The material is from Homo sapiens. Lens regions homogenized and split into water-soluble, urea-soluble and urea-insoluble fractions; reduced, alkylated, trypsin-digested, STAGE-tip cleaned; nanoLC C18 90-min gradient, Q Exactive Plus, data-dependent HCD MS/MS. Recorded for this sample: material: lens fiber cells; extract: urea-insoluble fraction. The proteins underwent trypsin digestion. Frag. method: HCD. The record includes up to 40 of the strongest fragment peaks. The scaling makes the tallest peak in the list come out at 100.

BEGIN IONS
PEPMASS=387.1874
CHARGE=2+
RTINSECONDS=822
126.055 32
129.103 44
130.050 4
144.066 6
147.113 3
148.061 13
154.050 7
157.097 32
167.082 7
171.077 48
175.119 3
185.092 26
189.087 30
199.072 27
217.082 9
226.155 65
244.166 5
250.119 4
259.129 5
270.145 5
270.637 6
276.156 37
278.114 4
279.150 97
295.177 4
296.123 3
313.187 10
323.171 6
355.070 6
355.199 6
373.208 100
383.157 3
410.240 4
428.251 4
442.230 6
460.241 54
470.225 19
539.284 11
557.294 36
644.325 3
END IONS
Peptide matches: {"ESPSPEK": "65%", "ESSPPEK": "10%", "none of these": "25%"}
Measured neutral mass: 772.360 Da
Fragment matches (best match):
ion	m/z
y1-H2O	129.103
y1	147.113
internal-SP-CO	157.097
internal-SP-H2O	167.082
internal-SP	185.092
a2	189.087
b2-H2O	199.072
b2	217.082
y2-NH3	259.129
y5-H2O 2+	270.145
y5-NH3 2+	270.637
y2	276.156
y5 2+	279.150
b3-H2O	296.123
y3-H2O	355.199
y3	373.208
b4-H2O	383.157
y4-H2O	442.230
y4	460.241
y5-H2O	539.284
y5	557.294
y6	644.325